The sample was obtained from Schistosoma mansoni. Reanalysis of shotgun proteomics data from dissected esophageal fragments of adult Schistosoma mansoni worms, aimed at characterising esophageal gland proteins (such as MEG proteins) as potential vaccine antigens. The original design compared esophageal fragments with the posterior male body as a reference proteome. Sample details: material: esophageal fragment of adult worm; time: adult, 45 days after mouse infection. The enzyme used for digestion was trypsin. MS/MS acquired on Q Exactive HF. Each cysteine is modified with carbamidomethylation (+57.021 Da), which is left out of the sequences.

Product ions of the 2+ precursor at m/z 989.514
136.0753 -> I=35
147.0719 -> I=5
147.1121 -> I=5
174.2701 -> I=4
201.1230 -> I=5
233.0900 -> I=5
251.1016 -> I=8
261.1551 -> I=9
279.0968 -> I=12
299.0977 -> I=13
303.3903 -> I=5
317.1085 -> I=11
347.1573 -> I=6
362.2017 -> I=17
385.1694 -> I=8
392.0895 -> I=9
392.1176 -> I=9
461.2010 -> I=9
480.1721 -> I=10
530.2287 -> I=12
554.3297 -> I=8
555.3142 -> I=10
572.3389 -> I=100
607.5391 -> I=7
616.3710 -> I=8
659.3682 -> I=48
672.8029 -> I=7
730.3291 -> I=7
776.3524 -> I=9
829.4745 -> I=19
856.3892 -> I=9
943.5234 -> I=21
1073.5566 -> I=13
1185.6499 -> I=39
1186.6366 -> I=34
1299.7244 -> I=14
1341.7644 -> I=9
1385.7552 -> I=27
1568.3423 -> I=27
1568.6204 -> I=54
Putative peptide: YDNSLSILENGLSPLTNK
Confidence: 0.90
PTMs: none
Monoisotopic mass: 1977.0055 Da
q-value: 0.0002
Annotation:
- 136.08: imm. Y
- 147.11: y1
- 201.12: internal SL
- 251.10: a2
- 261.16: y2
- 279.10: b2
- 299.10: internal DNS-H2O
- 317.11: internal DNS
- 362.20: y3
- 480.17: b4
- 554.33: y5-H2O
- 555.31: y5-NH3
- 572.34: y5
- 659.37: y6
- 776.35: b7-NH3
- 829.47: y8
- 943.52: y9
- 1185.65: y11
- 1385.76: y13